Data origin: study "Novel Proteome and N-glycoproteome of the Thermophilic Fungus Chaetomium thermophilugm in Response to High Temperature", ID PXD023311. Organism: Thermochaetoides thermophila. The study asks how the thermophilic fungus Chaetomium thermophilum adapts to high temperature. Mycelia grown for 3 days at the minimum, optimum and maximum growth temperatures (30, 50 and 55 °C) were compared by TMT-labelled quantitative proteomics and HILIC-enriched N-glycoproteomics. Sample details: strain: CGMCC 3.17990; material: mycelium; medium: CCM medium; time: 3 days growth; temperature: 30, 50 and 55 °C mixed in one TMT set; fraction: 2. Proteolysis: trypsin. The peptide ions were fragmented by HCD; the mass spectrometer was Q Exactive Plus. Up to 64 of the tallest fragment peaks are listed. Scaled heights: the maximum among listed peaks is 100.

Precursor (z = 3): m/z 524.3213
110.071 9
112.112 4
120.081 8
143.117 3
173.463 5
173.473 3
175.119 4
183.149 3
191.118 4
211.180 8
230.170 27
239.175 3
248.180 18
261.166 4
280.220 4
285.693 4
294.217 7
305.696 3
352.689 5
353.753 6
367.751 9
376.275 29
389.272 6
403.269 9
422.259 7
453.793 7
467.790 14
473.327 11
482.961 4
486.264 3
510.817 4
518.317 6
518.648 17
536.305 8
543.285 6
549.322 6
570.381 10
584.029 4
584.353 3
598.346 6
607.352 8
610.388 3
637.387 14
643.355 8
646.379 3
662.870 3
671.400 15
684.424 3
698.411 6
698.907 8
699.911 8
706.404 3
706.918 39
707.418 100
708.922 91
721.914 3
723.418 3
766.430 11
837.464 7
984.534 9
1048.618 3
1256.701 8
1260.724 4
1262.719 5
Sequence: [TMT6plex]-K[TMT6plex]FAENFK[TMT6plex]
ID confidence: 99%
Other contenders: nothing close
Monoisotopic mass: 1569.9487 Da
Precursor mass error: -4.2 ppm
Share of listed intensity explained: 26%
Cleavages seen: 6 of 6
Protein: LsmAD domain-containing protein (CTHT_0015730, G0S224)
Protein positions: 531-537
Taxon: Chaetomium thermophilum
Precursor neutral mass: 1569.942 Da
Peak labels:
  120.081 F immonium
  230.170 intact tag
  294.217 b1++
  367.751 b2++
  376.275 y1
  403.269 b3++
  467.790 b4++
  518.317 precursor-H2O+++
  518.648 precursor-NH3+++
  598.346 b6++
  637.387 y3
  766.430 y4
  837.464 y5
  984.534 y6
  1048.618 b5